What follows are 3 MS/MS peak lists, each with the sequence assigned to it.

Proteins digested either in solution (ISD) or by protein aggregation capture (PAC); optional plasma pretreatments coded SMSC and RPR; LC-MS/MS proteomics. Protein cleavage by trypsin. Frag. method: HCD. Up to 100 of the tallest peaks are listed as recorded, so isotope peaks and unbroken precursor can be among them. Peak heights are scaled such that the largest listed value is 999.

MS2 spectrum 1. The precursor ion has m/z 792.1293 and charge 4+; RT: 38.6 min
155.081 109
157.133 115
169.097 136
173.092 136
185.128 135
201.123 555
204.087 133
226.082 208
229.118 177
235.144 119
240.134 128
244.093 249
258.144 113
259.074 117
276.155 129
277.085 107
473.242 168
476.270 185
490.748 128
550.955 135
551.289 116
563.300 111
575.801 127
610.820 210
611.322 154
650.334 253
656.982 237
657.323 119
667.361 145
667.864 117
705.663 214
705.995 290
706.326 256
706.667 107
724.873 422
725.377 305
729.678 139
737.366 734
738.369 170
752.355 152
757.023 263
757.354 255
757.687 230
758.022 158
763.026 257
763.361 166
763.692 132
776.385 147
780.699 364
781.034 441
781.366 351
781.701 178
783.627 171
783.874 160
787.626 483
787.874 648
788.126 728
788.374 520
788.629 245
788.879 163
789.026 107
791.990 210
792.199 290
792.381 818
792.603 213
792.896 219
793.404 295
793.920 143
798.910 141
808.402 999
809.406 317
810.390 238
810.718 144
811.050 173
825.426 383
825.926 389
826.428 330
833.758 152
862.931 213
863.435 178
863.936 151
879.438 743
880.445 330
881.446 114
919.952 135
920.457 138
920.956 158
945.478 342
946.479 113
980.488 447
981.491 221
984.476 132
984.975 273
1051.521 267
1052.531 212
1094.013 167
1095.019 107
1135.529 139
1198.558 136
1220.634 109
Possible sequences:
1) DIKEKLC(cam)YVALDFENEM(ox)ATAASSSSLEK, 99%
Precursor mass error: -0.4 ppm | Intensity explained: 62% | Neutral mass: 3164.488 Da
Peak identities: 155.081 [int. AT-H2O], 157.133 [int. AL-CO], 173.092 [int. AT], 185.128 [int. AL], 201.123 [a2], 226.082 [int. EN-H2O], 229.118 [b2], 244.093 [int. EN], 258.144 [y2-H2O], 259.074 [int. EM(ox)-H2O], 276.155 [y2], 277.085 [int. EM(ox)], 476.270 [y4], 490.748 [y10++], 563.300 [y5], 610.820 [b10++], 611.322 [b10++ isotope], 650.334 [y6], 667.361 [b11++], 667.864 [b11++ isotope], 705.663 [b17+++], 705.995 [b17+++ isotope], 706.326 [b17+++ 2nd isotope], 724.873 [b12++], 725.377 [b12++ isotope], 737.366 [y7], 738.369 [y7 isotope], 763.026 [b19+++], 763.361 [b19+++ isotope], 763.692 [b19+++ 2nd isotope], 787.626 [parent-H2O++++], 787.874 [parent-NH3++++], 788.126 [parent-NH3++++ isotope], 788.374 [parent-NH3++++ 2nd isotope], 788.629 [parent-NH3++++ 3rd isotope], 808.402 [y8], 809.406 [y8 isotope], 810.390 [b21+++], 810.718 [b21+++ isotope], 811.050 [b21+++ 2nd isotope], 862.931 [b14++], 863.435 [b14++ isotope], 863.936 [b14++ 2nd isotope], 879.438 [y9], 880.445 [y9 isotope], 881.446 [y9 2nd isotope], 919.952 [b15++], 920.457 [b15++ isotope], 920.956 [b15++ 2nd isotope], 980.488 [y10], 981.491 [y10 isotope], 984.476 [b16++], 984.975 [b16++ isotope], 1051.521 [y11], 1052.531 [y11 isotope], 1135.529 [b19-NH3++], 1198.558 [y12], 1220.634 [b10]

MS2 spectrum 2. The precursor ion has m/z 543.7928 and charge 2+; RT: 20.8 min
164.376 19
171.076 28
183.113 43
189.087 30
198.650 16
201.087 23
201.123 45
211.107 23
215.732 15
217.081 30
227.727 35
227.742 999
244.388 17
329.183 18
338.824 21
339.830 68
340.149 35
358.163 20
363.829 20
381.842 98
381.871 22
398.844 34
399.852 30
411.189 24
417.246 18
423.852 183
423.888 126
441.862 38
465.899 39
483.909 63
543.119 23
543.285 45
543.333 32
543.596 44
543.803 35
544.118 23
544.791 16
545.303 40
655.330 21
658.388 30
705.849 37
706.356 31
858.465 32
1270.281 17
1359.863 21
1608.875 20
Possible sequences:
1) EVEAIQAQAK, 90%
Precursor mass error: -0.6 ppm | Intensity explained: 9% | Neutral mass: 1085.571 Da
Peak identities: 201.123 [a2], 211.107 [b2-H2O], 329.183 [y3-NH3], 340.149 [b3-H2O], 358.163 [b3], 411.189 [b4-H2O], 417.246 [y4], 658.388 [y6], 858.465 [y8]

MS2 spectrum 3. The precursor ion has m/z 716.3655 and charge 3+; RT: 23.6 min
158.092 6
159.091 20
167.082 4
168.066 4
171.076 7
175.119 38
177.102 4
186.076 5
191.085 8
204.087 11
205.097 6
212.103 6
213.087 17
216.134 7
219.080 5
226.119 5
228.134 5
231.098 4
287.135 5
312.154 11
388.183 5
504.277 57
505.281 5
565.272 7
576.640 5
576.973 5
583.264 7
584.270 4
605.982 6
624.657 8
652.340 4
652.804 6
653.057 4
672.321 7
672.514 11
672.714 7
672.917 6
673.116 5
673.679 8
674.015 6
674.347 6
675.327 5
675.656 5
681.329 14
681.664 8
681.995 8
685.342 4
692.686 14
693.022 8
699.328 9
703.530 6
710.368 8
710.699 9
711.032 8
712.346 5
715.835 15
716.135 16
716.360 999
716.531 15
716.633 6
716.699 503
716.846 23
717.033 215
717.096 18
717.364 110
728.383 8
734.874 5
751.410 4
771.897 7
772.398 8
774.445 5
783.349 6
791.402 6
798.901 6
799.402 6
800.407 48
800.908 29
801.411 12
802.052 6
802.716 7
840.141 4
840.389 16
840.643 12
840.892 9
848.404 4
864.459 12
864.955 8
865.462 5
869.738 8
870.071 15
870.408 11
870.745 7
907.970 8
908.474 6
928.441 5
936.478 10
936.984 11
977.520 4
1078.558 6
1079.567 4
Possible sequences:
1) AGFGSKGSSSSVTSRVYQVSR, 99%
Precursor mass error: -0.9 ppm | Intensity explained: 12% | Neutral mass: 2146.075 Da
Peak identities: 158.092 [y1-NH3], 175.119 [y1], 624.657 [y18+++], 652.340 [y5], 673.679 [y19+++], 674.015 [y19+++ isotope], 674.347 [y19+++ 2nd isotope], 692.686 [y20+++], 693.022 [y20+++ isotope], 710.368 [parent-H2O+++], 710.699 [parent-H2O+++ isotope], 711.032 [parent-H2O+++ 2nd isotope], 728.383 [y13++], 751.410 [y6], 771.897 [y14++], 772.398 [y14++ isotope], 791.402 [y15-H2O++], 800.407 [y15++], 800.908 [y15++ isotope], 801.411 [y15++ 2nd isotope], 864.459 [y16++], 864.955 [y16++ isotope], 865.462 [y16++ 2nd isotope], 907.970 [y17++], 908.474 [y17++ isotope], 936.478 [y18++], 936.984 [y18++ isotope], 977.520 [y8-NH3], 1078.558 [y9-NH3], 1079.567 [y9-NH3 isotope]